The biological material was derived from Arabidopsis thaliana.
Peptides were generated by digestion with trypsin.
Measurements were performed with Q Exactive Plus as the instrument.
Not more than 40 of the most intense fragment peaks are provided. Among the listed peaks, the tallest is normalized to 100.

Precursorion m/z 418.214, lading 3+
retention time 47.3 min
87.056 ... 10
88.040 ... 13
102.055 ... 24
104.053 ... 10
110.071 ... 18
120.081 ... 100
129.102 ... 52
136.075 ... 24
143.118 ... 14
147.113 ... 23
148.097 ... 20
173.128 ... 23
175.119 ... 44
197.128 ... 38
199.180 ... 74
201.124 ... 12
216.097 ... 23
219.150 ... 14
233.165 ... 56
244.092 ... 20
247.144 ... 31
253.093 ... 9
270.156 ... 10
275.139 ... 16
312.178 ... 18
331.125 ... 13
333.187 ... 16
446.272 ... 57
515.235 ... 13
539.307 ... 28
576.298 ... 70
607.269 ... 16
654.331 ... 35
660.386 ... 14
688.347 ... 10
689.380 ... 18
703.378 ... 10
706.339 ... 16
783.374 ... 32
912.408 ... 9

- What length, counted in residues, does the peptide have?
  The peptide has 11 residues.

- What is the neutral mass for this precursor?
  Neutral mass = 3 × (m/z − 1.00728) = 1251.620 Da.

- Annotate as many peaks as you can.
  175.119 [y1], 312.178 [y2], 539.307 [y5], 270.156 [y5^2+], 654.331 [y6], 783.374 [y7], 912.408 [y8], 199.180 [a2], 87.056 [Imm-N], 88.040 [Imm-D], 102.055 [Imm-E], 110.071 [Imm-H]

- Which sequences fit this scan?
  LINEEDGGIHR
Match probability: 99%
Alternatives: none close

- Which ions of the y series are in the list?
  y1, y2, y5, y6, y7 and y8.

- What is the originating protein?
  CLIP-associated protein (CLASP, Q8RWY6), residues 499 to 509 (other genes whose proteins hold it: 1).

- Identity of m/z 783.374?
  The peak at m/z 783.374 is the ion y7, which here means the last 7 residues (EDGGIHR), charge 1+.